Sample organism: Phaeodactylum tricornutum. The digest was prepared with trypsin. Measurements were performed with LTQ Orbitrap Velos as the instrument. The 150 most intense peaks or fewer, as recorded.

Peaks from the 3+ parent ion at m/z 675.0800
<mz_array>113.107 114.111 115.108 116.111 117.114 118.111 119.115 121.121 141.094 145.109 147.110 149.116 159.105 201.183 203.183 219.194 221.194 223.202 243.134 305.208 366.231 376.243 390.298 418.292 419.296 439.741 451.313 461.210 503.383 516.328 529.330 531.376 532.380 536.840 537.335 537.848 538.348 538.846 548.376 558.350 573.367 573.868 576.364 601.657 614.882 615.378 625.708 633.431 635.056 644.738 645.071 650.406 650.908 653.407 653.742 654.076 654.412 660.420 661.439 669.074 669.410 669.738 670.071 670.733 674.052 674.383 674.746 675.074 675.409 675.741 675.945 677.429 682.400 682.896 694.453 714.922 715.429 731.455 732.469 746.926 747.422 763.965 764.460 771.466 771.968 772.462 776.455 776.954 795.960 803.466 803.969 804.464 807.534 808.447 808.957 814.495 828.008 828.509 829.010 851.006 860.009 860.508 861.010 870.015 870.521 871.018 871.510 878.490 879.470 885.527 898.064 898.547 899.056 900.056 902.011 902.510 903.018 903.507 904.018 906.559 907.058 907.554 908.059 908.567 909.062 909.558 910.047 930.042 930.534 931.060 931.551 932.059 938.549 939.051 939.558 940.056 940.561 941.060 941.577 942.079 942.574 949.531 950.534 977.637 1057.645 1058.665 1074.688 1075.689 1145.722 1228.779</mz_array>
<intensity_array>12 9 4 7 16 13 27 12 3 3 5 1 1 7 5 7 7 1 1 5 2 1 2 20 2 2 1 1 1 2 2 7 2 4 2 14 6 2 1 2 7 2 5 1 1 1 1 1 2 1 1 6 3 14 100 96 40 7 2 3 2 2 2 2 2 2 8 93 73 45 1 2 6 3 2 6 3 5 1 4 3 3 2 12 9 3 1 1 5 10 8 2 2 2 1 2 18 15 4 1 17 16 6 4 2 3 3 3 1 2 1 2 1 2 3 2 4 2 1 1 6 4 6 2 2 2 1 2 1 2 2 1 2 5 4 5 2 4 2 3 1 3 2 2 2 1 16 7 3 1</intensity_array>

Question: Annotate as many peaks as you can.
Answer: 451.313 (y1), 694.453 (y3), 807.534 (y4), 977.637 (y6), 1074.688 (y7), 537.848 (y7 2+), 1145.722 (y8), 573.367 (y8 2+), 682.400 (y10 2+), 746.926 (y11 2+), 803.466 (y12 2+), 418.292 (b1), 531.376 (b2), 660.420 (b3), 731.455 (b4), 878.490 (b5), 949.531 (b6), 677.429 (y3-NH3), 1057.645 (y7-NH3), 529.330 (y7-NH3 2+), 650.406 (y10-CH4SO 2+), 714.922 (y11-CH4SO 2+), 771.466 (y12-CH4SO 2+), 814.495 (b5-CH4SO), 885.527 (b6-CH4SO), 390.298 (a1), 503.383 (a2), 653.742 (prec-CH4SO 3+), 669.074 (prec-H2O 3+), 675.074 (prec 3+), 113.107 (tag reporter), 114.111 (tag reporter), 115.108 (tag reporter), 116.111 (tag reporter), 117.114 (tag reporter), 118.111 (tag reporter), 119.115 (tag reporter), 121.121 (tag reporter), 419.296 (b1 M+1), 532.380 (b2 M+1), 538.348 (y7 2+ M+1), 538.846 (y7 2+ M+2), 573.868 (y8 2+ M+1), 650.908 (y10-CH4SO 2+ M+1), 654.076 (prec-CH4SO 3+ M+1), 654.412 (prec-CH4SO 3+ M+2), 669.410 (prec-H2O 3+ M+1), 675.409 (prec 3+ M+1), 675.741 (prec 3+ M+2), 682.896 (y10 2+ M+1), 715.429 (y11-CH4SO 2+ M+1), 747.422 (y11 2+ M+1), 771.968 (y12-CH4SO 2+ M+1), 803.969 (y12 2+ M+1), 804.464 (y12 2+ M+2), 950.534 (b6 M+1), 1075.689 (y7 M+1)

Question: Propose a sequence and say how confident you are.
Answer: (+304.21)-LLEAM(+15.99)APGIISRK(+304.21) - firm, 99%

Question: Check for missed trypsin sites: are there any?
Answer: The number of missed sites is 1: after R12.